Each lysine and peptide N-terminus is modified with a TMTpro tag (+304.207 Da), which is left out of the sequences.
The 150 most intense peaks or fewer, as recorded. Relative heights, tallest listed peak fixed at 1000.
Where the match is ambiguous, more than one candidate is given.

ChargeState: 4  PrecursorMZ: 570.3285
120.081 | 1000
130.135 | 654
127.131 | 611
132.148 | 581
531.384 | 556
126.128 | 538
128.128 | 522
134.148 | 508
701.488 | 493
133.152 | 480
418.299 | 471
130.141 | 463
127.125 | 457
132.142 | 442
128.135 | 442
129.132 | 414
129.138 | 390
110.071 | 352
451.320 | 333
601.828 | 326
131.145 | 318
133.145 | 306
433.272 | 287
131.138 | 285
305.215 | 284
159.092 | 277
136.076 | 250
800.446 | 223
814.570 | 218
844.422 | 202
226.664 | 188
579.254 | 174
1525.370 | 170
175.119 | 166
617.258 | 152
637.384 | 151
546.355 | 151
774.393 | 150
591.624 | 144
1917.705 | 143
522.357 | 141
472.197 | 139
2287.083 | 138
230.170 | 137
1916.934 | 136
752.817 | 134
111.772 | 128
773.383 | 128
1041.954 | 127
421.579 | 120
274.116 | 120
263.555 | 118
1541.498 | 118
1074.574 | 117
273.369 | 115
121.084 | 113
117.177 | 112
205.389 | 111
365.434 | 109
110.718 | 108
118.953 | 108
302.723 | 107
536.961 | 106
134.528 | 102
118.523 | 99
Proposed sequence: LILGLMMPPAHYDAK - very high
Elemental formula: C93[13C]14H174N20[15N]4O25S2
Theoretical neutral mass: 2277.2874 Da
Error: -1.1 ppm
Source protein: Annexin A6 (ANXA6, P08133)
Position in protein: 428-442
Precursor neutral mass: 2277.285 Da
Matched peaks: 451.320 y1, 522.357 y2, 637.384 y3, 800.446 y4, 601.828 y8++, 418.299 b1, 531.384 b2, 701.488 b4, 814.570 b5, 110.071 imm(H), 136.076 imm(Y), 305.215 whole tag, 126.128 tag reporter, 127.125 tag reporter, 127.131 tag reporter, 128.128 tag reporter, 128.135 tag reporter, 129.132 tag reporter, 129.138 tag reporter, 130.135 tag reporter, 130.141 tag reporter, 131.138 tag reporter, 131.145 tag reporter, 132.142 tag reporter, 132.148 tag reporter, 133.145 tag reporter, 133.152 tag reporter, 134.148 tag reporter

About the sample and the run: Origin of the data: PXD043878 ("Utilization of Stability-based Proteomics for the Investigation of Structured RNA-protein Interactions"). Source organism: Homo sapiens. Conditions of this sample: strain: LNCaP; material: nuclear lysate. Cleavage enzyme: trypsin. MS instrument: Orbitrap Exploris 480 | fragmentation: HCD.